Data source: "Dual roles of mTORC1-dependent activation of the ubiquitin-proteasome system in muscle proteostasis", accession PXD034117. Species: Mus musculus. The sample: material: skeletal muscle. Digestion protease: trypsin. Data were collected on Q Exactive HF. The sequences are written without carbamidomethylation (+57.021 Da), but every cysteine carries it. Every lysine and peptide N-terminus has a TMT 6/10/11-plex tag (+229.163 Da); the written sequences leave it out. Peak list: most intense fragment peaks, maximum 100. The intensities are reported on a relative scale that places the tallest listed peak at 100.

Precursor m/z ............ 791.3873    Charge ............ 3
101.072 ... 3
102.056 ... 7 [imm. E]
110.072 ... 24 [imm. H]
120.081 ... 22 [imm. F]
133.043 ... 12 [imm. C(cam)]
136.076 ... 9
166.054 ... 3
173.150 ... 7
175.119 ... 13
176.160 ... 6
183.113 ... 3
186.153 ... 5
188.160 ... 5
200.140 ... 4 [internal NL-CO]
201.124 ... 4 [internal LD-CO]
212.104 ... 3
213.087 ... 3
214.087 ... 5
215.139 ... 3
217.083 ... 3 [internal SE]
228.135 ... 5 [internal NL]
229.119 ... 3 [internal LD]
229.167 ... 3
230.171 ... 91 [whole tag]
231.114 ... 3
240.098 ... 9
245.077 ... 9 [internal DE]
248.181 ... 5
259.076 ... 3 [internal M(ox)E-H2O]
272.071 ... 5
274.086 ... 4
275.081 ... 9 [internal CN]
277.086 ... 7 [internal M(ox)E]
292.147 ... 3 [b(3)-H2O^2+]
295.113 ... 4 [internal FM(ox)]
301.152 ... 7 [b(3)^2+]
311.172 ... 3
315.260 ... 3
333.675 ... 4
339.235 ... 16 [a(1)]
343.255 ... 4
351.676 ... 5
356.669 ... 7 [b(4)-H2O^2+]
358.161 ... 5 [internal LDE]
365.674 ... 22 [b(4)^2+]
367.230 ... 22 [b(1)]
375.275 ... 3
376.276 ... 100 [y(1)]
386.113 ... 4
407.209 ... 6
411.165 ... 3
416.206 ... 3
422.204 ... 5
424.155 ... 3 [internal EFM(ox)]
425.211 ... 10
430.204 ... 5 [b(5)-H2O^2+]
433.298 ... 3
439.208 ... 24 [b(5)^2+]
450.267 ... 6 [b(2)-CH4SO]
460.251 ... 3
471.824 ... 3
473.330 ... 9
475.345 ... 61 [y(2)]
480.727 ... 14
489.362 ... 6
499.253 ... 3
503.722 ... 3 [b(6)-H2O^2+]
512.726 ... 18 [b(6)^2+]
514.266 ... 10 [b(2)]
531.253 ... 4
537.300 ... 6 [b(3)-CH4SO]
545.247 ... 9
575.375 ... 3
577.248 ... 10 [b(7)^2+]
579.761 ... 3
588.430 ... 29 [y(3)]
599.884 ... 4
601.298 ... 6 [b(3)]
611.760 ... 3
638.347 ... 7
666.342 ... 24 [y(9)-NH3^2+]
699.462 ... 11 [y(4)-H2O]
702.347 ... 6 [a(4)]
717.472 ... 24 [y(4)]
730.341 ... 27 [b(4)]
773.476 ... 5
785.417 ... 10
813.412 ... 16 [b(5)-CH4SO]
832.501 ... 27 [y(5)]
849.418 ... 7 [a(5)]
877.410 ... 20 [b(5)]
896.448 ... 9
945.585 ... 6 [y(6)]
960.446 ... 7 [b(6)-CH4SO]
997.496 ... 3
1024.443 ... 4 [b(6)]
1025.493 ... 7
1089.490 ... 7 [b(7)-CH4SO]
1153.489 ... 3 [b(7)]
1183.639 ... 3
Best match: HM(ox)SEFM(ox)ECNLDELVK - almost certain
Modifications: oxidation on M2 and oxidation on M6; Elemental formula: C95[13C]8H164N22[15N]2O33S3; Error: +5.8 ppm; Share of listed intensity explained: 74%; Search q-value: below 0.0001; Protein match: Proteasome subunit alpha type-1 (Psma1, Q9R1P4); Species: Mus musculus; Residues whose order the peaks leave open: C8-N9